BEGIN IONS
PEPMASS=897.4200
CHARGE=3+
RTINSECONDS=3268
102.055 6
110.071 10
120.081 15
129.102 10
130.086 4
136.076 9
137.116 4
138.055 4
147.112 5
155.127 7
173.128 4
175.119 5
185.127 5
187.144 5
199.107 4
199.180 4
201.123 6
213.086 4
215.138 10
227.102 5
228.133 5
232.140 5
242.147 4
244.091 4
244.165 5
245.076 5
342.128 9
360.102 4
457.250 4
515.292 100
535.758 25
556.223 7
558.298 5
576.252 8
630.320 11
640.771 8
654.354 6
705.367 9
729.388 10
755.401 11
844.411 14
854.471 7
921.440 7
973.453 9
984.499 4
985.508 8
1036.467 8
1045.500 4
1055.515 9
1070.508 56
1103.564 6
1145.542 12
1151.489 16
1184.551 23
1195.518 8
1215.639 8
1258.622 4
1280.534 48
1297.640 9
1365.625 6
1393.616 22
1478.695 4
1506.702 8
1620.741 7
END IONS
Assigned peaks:
175.119 y1
232.140 y2
515.292 y5
630.320 y6
729.388 y7
844.411 y8
973.453 y9
1070.508 y10
535.758 y10^2+
1184.551 y11
1297.640 y12
457.250 b4
558.298 b5
705.367 b6
921.440 b8
1036.467 b9
1151.489 b10
576.252 b10^2+
1280.534 b11
640.771 b11^2+
1393.616 b12
1506.702 b13
1620.741 b14
1365.625 a12
173.128 VT-CO internal
199.107 PE-CO internal
201.123 VT internal
213.086 DP internal
227.102 PE internal
228.133 IN internal
245.076 ED internal
342.128 PED internal
360.102 EDD internal
556.223 PEDVD internal
102.055 imm(E)
120.081 imm(F)
Likeliest peptide: NSRVTFSEDDEIINPEDVDPSVGR 99%
Modifications: none; Calculated monoisotopic mass: 2689.2467 Da; Precursor mass error: -3.2 ppm; Backbone bonds with an ion: 17 of 23; Organism: Homo sapiens; Measured neutral mass: 2689.238 Da; Residues whose order the peaks leave open: N1-V4, S7-E8, P20-V22

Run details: The sample analysed here came from Homo sapiens. Sample details: strain: HEK293; material: cells; extract: total proteome; method: SILAC labelling; fraction: 08. Protease used: trypsin. Spectra were acquired by HCD fragmentation.